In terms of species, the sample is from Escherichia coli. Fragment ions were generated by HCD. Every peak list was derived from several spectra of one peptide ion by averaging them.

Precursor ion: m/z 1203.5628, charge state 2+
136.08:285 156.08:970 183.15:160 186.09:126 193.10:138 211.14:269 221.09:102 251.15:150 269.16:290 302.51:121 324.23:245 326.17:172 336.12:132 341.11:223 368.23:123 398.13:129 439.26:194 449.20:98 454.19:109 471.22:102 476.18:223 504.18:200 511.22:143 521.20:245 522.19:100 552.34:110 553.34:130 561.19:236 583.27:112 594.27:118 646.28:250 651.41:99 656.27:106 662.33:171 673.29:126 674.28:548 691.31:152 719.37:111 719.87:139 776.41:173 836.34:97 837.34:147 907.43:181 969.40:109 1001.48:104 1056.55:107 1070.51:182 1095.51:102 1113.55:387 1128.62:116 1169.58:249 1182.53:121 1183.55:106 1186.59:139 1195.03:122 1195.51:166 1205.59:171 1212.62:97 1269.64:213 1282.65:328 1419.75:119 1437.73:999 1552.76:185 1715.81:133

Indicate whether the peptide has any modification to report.
Nope.

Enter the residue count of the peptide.
Peptide length = 23 residues.

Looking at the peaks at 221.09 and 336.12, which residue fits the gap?
That is a gap of 115.03, so it matches aspartate (D) (residue mass 115.03).

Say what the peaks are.
136.08  imm. Y
156.08  y1
186.09  internal NA
193.10  a2
221.09  b2
251.15  y2-H2O
269.16  y2
336.12  b3
368.23  y3
449.20  internal GLYD
504.18  b5-NH3
521.20  b5
561.19  b6-NH3
662.33  y5
673.29  b7-H2O
674.28  b7-NH3
691.31  b7
719.37  y14++
719.87  y14++ iso1
837.34  b8-NH3
969.40  b9
1056.55  y9
1113.55  y10
1212.62  y11
1269.64  y12
1437.73  y14
1552.76  y15
1715.81  y16

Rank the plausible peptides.
- GYDNAGLYDPAGVGGTHVMYVLH - 99%